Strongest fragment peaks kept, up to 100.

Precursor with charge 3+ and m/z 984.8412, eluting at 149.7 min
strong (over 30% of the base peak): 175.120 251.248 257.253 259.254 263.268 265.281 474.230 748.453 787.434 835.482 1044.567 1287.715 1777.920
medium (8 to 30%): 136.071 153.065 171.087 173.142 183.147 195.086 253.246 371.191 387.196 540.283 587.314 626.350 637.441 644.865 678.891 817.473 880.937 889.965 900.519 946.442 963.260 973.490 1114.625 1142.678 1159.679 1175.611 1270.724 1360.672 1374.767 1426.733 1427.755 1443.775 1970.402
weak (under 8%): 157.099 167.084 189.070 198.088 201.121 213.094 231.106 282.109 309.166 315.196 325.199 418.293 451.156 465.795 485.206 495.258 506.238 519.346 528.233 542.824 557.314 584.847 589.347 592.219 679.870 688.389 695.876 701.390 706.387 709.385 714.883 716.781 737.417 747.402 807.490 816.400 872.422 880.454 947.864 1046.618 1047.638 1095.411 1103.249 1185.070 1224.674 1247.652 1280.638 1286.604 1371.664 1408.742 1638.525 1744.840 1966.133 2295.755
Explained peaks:
175.120 → y1
189.070 → int MG
387.196 → y3
418.293 → b1
474.230 → y4
519.346 → b2
587.314 → y5
748.453 → b4
787.434 → y7
807.490 → a5
817.473 → b5-H2O
835.482 → b5
900.519 → y8
1044.567 → y10
1159.679 → b8
1175.611 → y11
1287.715 → b9
1360.672 → y13
1374.767 → b10
1443.775 → b11-H2O
1777.920 → b14
Rank 1: [TMTpro]-ITTQSPLNQSSMNAMGSLSILSPDR
Est. probability: 0.99
Not ruled out: none
Modified residues: a TMTpro tag on the N-terminus
Precursor mass error: +0.0 ppm
Backbone bonds with an ion: 16 of 24
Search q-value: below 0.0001
Order taken from the database: T3-Q4, P6-N8, S11-M12, N13-A14, G16-S17, S19-I20, P23-D24

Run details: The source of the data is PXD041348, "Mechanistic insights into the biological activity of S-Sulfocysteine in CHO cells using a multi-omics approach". The biological material was derived from Cricetulus griseus. Experimental condition: run type: fraction series; strain: CHO-K1 GS; material: cells; extract: tryptic peptides, high pH reversed-phase fraction; fraction: fraction 4. Proteins were proteolysed with trypsin. Instrument of acquisition: timsTOF Pro.